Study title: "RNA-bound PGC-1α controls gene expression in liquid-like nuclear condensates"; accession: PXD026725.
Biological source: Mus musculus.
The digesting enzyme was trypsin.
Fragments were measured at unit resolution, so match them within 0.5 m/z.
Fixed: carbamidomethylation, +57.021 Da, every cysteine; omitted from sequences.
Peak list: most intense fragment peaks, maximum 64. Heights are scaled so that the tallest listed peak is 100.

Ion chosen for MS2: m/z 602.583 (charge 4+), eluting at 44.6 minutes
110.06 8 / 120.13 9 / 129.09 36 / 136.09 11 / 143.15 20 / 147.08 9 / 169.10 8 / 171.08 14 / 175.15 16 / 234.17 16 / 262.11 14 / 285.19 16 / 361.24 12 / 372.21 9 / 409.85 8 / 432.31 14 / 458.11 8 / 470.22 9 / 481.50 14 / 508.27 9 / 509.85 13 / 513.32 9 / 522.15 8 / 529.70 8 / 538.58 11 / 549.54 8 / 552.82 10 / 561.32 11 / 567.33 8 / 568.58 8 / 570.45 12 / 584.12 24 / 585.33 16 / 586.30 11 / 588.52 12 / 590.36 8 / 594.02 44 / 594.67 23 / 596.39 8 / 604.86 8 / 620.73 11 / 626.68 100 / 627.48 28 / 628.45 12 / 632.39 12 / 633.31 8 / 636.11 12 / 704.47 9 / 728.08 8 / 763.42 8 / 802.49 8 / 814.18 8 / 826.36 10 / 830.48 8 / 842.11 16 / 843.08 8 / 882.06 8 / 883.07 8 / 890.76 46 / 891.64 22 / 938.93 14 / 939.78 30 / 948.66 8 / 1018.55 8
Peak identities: 110.06 -> imm(H), 120.13 -> imm(F), 129.09 -> y1-18, 143.15 -> a2, 147.08 -> y1, 285.19 -> b3, 432.31 -> b4, 513.32 -> b5-18 or y4, 594.02 -> y16^3, 626.68 -> y17^3 or y5, 763.42 -> y6, 842.11 -> y15^2, 890.76 -> y16^2, 948.66 -> y8
Possible peptides:
1. AVNFVPPGANVQHQGQHLRPLK (99%)
Mods: none
Monoisotopic mass: 2406.3033 Da
Share of listed intensity explained: 37%
Backbone bonds with an ion: 7 of 21
Protein: RNA-binding protein 33 (Rbm33, Q9CXK9)
Residues: 958-979
Order not fixed by the main ion series: A1-N3, V5-P6, G8-Q14, G15-Q16, H17-L21